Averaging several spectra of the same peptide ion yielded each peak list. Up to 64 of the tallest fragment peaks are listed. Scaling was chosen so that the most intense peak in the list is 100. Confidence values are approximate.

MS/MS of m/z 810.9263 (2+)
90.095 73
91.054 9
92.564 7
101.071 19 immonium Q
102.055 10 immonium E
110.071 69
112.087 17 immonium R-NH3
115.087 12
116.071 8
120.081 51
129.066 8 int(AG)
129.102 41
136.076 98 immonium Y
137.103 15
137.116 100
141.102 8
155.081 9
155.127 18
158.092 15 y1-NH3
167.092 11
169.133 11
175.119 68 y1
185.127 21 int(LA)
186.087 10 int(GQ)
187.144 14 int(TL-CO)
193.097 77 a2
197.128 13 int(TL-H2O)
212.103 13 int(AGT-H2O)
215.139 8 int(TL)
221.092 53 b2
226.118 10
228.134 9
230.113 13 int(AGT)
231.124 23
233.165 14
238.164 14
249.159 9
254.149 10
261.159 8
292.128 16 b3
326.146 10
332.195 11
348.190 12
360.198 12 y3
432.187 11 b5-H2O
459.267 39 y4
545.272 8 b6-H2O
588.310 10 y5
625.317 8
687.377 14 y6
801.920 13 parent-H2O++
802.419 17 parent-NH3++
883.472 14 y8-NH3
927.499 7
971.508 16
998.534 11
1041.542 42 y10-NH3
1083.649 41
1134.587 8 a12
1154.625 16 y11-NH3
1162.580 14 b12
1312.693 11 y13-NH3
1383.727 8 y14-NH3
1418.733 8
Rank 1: GYAGTLASGRVEVGQR [fairly confident]
Molecular formula: C68H113N23O23; Monoisotopic mass: 1619.8380 Da; Matched intensity: 52%; Protein: Sulfate adenylyltransferase subunit 1 (cysN, P23845); Location: 262-277; Organism: Escherichia coli; Residues the ladder does not order: G1-Y2, G4-R10, G14-Q15

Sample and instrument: Species of origin: Escherichia coli. Fragmentation used: HCD.